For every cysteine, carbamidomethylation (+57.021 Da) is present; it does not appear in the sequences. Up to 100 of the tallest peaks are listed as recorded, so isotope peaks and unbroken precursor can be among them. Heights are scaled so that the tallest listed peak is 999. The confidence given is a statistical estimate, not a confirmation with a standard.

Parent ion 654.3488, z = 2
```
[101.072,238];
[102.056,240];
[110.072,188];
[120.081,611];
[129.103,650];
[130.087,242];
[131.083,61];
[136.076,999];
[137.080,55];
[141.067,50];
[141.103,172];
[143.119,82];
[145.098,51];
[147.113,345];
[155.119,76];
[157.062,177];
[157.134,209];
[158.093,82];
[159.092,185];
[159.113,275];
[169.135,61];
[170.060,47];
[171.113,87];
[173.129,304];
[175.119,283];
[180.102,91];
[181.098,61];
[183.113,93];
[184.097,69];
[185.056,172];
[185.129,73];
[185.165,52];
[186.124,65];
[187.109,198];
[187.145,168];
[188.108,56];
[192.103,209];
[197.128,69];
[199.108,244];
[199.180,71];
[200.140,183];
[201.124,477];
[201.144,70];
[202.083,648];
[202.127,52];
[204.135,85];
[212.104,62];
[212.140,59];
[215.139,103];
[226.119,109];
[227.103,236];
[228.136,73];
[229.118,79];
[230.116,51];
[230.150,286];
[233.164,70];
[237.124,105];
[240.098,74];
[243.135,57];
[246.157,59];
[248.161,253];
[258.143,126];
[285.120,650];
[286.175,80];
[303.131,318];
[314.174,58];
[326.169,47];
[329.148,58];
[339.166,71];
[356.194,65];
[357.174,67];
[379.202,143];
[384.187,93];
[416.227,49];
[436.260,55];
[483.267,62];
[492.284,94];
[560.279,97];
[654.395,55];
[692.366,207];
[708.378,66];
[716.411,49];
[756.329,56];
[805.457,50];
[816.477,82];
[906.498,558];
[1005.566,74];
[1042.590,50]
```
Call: SNTVTIAEIMTK
Probability correct: 0.99
Mods: none
Mass error: +2.1 ppm
Explained intensity: 37%
Bond coverage: 9 of 11
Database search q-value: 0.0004
Neutral mass: 1306.683 Da
Stretches of unproven order: S1-N2, A7-E8
Ions assigned:
immonium E	102.056
y1-H2O	129.103
y1-NH3	130.087
y1	147.113
b2-NH3	185.056
b2	202.083
y2-H2O	230.150
y2	248.161
b3-H2O	285.120
int TIA	286.175
b3	303.131
int IAE	314.174
y3	379.202
b4-H2O	384.187
y4	492.284
y6	692.366
y7	805.457
y8	906.498
y9	1005.566

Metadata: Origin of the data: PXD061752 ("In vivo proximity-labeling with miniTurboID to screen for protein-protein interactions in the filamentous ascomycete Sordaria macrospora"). Sample: Sordaria macrospora. Conditions of this sample: material: mycelium, biotin affinity-enriched proteins; medium: Biomalt maize medium. Cleavage enzyme: trypsin. Measurements were performed with Q Exactive HF as the instrument. Fragments with a clear isotope pattern were recalculated as singly charged ions.